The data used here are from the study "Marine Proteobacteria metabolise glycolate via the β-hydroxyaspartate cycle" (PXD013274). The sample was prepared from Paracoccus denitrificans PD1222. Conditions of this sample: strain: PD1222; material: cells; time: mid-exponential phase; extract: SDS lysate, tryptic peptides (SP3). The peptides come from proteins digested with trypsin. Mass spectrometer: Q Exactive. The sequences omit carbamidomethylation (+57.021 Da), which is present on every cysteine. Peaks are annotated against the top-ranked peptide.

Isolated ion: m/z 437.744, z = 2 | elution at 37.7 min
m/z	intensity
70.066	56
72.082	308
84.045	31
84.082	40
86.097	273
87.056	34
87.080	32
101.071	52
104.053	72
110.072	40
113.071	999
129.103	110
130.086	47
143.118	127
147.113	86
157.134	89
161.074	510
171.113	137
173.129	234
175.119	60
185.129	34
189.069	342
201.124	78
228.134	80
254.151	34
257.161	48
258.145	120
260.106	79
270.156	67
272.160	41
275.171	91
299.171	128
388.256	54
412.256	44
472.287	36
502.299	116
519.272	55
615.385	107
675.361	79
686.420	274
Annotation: y1 +K at 147.113; y2 +Q at 275.171; y3 +L at 388.256; y4 +N at 502.299; y5 +L at 615.385; y6 +A at 686.420; b2 +GM at 189.069; b3 +A at 260.106; y1-H2O at 129.103; y1-NH3 at 130.086; y2-H2O at 257.161; y2-NH3 at 258.145; a2 at 161.074; int AL-CO at 157.134; int AL at 185.129; int LN at 228.134; int ALN at 299.171; int ALNL at 412.256; imm Q-NH3 at 84.045; imm K-NH3 at 84.082; imm L/I at 86.097; imm N at 87.056; imm Q at 101.071; imm M at 104.053
Call: GMALNLQK - firm, 99%
Modified residues: none | Intensity explained: 55% | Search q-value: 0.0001 | Source protein: Tartronate semialdehyde reductase (Pden_3216, A1B703) | Position in protein: 14-21 | Measured neutral mass: 873.473 Da